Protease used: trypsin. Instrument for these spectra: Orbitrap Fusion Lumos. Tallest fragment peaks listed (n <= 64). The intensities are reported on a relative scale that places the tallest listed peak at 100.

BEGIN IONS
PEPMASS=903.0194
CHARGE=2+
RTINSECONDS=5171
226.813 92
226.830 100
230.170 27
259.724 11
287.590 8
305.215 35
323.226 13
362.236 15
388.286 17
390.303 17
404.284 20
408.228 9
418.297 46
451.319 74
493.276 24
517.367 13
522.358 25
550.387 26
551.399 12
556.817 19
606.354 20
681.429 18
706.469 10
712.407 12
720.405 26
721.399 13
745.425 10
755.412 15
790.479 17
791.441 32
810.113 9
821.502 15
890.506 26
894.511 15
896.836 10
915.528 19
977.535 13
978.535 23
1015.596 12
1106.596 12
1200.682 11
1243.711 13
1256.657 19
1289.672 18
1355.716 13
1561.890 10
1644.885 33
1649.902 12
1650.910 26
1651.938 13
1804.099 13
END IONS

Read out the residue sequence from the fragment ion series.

The precursor ion at m/z 903.0194 carries charge 2+, so its neutral mass is 1804.024 Da.

Starting from water plus a proton (19.018), the y series reads from the C-terminus:
y1 451.319: +432.301 = K(+304.21)
y2 550.387: +99.068 = V
y3 681.429: +131.042 = M
y5 915.528: +234.099 = a mass that would fit A + Y, or F + S, or H + P
Final y -> MH+: 889.50 = an unassigned stretch

The b ions, taken from the N-terminus, build up from a proton (1.007):
b1 362.236: +361.229 = G with the terminal +304.21
b2 493.276: +131.040 = M
b3 606.354: +113.078 = L/I
b4 720.405: +114.051 = N
b5 791.441: +71.036 = A
b6 890.506: +99.065 = V
b7 977.535: +87.029 = S

From b 977.535, y 681.429 and the neutral mass: 147.07 = F

The matched sequence, (+304.21)-GMINAVSFMVK(+304.21), has a theoretical mass of 1804.024 Da. The mass differences alone cannot distinguish L from I.

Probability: 99%
Labelled peaks: 451.319 y1 | 550.387 y2 | 681.429 y3 | 915.528 y5 | 362.236 b1 | 493.276 b2 | 606.354 b3 | 720.405 b4 | 791.441 b5 | 890.506 b6 | 977.535 b7 | 1106.596 b8-H2O | 894.511 p-NH3(2+) | 305.215 intact tag